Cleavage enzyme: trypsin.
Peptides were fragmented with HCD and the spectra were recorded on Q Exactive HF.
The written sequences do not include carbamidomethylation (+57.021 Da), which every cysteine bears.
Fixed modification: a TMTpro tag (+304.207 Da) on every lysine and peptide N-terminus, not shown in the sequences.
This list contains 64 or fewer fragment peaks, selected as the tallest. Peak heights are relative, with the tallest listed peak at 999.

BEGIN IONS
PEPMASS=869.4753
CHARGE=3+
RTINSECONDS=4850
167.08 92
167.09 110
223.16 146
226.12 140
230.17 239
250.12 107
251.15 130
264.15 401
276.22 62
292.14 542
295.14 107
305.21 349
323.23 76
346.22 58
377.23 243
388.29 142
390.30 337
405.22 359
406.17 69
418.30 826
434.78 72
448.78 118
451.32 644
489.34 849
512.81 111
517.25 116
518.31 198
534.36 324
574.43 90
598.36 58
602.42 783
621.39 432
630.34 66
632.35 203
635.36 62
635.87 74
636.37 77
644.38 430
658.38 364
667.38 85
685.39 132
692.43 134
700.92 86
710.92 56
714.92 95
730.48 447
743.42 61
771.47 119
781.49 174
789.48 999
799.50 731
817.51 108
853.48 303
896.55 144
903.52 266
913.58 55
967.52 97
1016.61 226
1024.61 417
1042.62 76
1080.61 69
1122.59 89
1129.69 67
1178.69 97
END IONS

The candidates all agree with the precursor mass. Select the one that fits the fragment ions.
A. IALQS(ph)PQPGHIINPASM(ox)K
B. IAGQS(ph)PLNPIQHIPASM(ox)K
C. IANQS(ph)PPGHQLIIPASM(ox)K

Candidate A.

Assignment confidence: almost certain, 99%
Fragment assignments:
m/z 223.16: internal-HI-CO
m/z 226.12: internal-PQ
m/z 251.15: internal-HI
m/z 292.14: internal-PGH
m/z 305.21: cleaved tag
m/z 390.30: a1
m/z 405.22: internal-PGHI
m/z 418.30: b1
m/z 451.32: y1
m/z 489.34: b2
m/z 517.25: internal-PQPGH
m/z 518.31: internal-PGHII
m/z 534.36: y2-CH4SO
m/z 574.43: a3
m/z 598.36: y2
m/z 602.42: b3
m/z 621.39: y3-CH4SO
m/z 630.34: internal-PQPGHI
m/z 632.35: internal-PGHIIN
m/z 658.38: b10-H3PO4++
m/z 667.38: y3-H2O
m/z 685.39: y3
m/z 692.43: y4-CH4SO
m/z 714.92: b11-H3PO4++
m/z 730.48: b4
m/z 771.47: b12-H3PO4++
m/z 789.48: y5-CH4SO
m/z 799.50: b5-H3PO4
m/z 853.48: y5
m/z 896.55: b6-H3PO4
m/z 903.52: y6-CH4SO
m/z 967.52: y6
m/z 1016.61: y7-CH4SO
m/z 1024.61: b7-H3PO4
m/z 1080.61: y7
m/z 1122.59: b7
m/z 1129.69: y8-CH4SO
m/z 1178.69: b9-H3PO4